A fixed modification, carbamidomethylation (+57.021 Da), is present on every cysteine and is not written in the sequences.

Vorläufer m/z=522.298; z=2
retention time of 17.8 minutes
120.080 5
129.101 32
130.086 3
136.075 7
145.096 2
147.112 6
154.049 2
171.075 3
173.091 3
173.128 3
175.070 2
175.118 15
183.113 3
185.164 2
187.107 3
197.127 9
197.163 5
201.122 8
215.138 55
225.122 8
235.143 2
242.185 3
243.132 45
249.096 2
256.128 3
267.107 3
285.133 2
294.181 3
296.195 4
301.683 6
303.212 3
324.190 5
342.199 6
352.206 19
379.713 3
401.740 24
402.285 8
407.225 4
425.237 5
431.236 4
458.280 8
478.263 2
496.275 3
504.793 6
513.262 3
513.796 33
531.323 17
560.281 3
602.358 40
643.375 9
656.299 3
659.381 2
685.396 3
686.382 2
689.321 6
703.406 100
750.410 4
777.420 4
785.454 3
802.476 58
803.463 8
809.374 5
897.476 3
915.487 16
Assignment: KLLEEHFK
Posterior probability: 90%
Modified residues: none
Chemical formula: C49H78N12O13
Theoretical neutral mass: 1042.5811 Da
Bonds covered: 7 of 7
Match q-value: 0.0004
Fragment annotation:
| m/z | ion |
|---|---|
| 120.080 | F immonium |
| 129.101 | y1-H2O |
| 130.086 | y1-NH3 |
| 147.112 | y1 |
| 242.185 | b2 |
| 294.181 | y2 |
| 431.236 | y3 |
| 560.281 | y4 |
| 689.321 | y5 |
| 750.410 | b6 |
| 897.476 | b7 |
| 915.487 | y7 |

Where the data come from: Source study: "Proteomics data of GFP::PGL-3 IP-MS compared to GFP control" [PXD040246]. The sample is from Caenorhabditis elegans. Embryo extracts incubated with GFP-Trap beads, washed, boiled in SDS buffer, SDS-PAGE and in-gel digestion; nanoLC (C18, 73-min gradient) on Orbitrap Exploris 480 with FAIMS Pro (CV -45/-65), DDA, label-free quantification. The sample: material: embryos; treatment: heat stress (26 °C); extract: GFP-Trap immunoprecipitation. Proteins were digested with trypsin. How were the spectra acquired? On Orbitrap Exploris 480, using HCD.